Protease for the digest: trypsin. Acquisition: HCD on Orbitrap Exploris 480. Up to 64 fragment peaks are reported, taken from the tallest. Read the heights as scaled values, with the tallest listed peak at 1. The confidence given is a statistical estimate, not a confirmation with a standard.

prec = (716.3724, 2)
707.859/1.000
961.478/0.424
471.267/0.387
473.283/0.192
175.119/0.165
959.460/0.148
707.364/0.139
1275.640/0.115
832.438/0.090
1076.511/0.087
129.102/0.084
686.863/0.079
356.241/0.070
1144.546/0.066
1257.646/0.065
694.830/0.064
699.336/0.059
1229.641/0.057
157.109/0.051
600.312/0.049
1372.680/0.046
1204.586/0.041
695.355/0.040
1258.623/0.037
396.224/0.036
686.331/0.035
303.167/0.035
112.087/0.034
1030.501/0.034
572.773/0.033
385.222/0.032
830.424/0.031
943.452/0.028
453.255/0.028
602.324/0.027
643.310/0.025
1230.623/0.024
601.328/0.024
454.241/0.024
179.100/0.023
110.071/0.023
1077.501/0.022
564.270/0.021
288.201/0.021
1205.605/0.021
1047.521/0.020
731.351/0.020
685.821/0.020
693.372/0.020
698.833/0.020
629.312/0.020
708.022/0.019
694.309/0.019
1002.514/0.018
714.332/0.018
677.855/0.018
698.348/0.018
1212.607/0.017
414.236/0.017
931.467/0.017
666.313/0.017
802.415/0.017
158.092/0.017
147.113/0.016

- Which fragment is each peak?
  112.09 = R-NH3 immonium, 157.11 = y1-H2O+, 158.09 = y1-NH3+, 175.12 = y1+, 288.20 = y2+, 356.24 = b3+, 385.22 = y3-NH3+, 453.26 = b4-H2O+, 454.24 = b4-NH3+, 471.27 = b4+, 473.28 = y4+, 564.27 = b10-NH3++, 572.77 = b10++, 600.31 = b5+, 602.32 = y5+, 629.31 = b11++, 707.36 = parent-H2O++, 707.86 = parent-NH3++, 714.33 = b6-NH3+, 731.35 = b6+, 830.42 = b7+, 832.44 = y7+, 931.47 = a8+, 943.45 = y8-H2O+, 959.46 = b8+, 961.48 = y8+, 1030.50 = b9+, 1076.51 = y9+, 1144.55 = b10+, 1204.59 = y10+, 1257.65 = b11+, 1258.62 = y11-NH3+, 1275.64 = y11+

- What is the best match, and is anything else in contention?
  RAKDEMVEANLR
Confidence: almost certain

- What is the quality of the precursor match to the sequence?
  The expected m/z is 716.3723, making the error +0.2 ppm.

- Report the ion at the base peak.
  At m/z 707.859 the ion is parent-NH3++, which denotes the whole peptide after loss of ammonia.

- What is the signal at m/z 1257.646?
  mz=1257.646; ion=b11+; description=the first 11 residues (RAKDEMVEANL), charge 1+